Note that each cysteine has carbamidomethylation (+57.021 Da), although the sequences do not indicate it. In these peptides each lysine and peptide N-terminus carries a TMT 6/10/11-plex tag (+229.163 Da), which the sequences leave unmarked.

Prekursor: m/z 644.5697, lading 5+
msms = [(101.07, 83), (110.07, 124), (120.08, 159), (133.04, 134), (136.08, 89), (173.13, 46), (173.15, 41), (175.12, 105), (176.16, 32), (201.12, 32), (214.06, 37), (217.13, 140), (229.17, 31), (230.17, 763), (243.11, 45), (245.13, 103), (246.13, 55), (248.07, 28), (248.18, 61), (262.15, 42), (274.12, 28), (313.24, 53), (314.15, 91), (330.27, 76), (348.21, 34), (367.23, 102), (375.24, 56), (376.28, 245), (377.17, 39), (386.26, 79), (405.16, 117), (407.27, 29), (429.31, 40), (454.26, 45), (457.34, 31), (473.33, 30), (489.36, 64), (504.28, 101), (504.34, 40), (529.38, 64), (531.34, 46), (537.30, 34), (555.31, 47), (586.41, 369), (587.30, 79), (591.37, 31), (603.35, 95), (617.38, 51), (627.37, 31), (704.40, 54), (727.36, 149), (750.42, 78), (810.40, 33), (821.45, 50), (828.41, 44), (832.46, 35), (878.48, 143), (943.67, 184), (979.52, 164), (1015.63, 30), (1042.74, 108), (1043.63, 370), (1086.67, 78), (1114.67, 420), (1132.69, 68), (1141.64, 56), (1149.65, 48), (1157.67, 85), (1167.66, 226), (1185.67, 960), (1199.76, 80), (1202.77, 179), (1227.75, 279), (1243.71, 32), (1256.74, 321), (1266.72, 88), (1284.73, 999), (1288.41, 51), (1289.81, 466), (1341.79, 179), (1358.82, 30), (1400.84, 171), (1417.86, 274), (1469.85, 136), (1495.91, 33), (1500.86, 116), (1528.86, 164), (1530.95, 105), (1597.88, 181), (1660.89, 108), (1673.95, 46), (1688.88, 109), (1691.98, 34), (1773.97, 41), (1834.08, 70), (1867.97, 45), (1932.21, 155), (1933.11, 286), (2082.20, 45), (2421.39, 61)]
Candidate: HSTGDTKVPFCLQSCVKPLK
Conf.: almost certain
Modifications: only the fixed ones | Chemical formula: C132[13C]16H244N32[15N]4O38S2 | Calculated mass: 3217.8127 Da | Error: -0.2 ppm | Explained intensity: 62% | Organism: Homo sapiens | Measured neutral mass: 3217.812 Da | Stretches of unproven order: G4-D5, P9-F10
Fragment matches: 376.28: y1 +K; 489.36: y2 +L; 586.41: y3 +P; 943.67: y4 +K; 1042.74: y5 +V; 1202.77: y6 +C; 1289.81: y7 +S; 1417.86: y8 +Q; 1530.95: y9 +L; 367.23: b1 +H; 454.26: b2 +S; 555.31: b3 +T; 727.36: b5 +GD; 828.41: b6 +T; 1185.67: b7 +K; 1284.73: b8 +V; 1528.86: b10 +PF; 1688.88: b11 +C; 878.48: b17^3+; 1400.84: y8-NH3; 1673.95: y10-NH3; 537.30: b3-H2O; 810.40: b6-H2O; 1167.66: b7-H2O; 1266.72: b8-H2O; 1157.67: a7; 1256.74: a8; 1500.86: a10; 1660.89: a11; 217.13: int PF-CO; 245.13: int PF; 246.13: int CL-CO; 248.07: int SC; 274.12: int CL; 405.16: int PFC; 457.34: int KV; 704.40: int SCVK; 101.07: imm(Q); 110.07: imm(H); 120.08: imm(F); 133.04: imm(C(cam)); 230.17: whole tag

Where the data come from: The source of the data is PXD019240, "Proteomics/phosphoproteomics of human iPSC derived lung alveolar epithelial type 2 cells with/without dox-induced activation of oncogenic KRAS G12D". Organism: Homo sapiens. Experimental condition: strain: iPSC line with NKX2-1 GFP and SFTPC tdTomato reporters; material: iPSC-derived alveolar epithelial type 2 cells; genotype: doxycycline-inducible KRAS G12D in AAVS1; extract: whole proteome; tmt mix: doxycycline vs vehicle. The sample was digested using trypsin. Mass spectrometer used: Q Exactive HF-X. Fragment peaks have been charge-reduced to 1+ wherever their charge could be determined.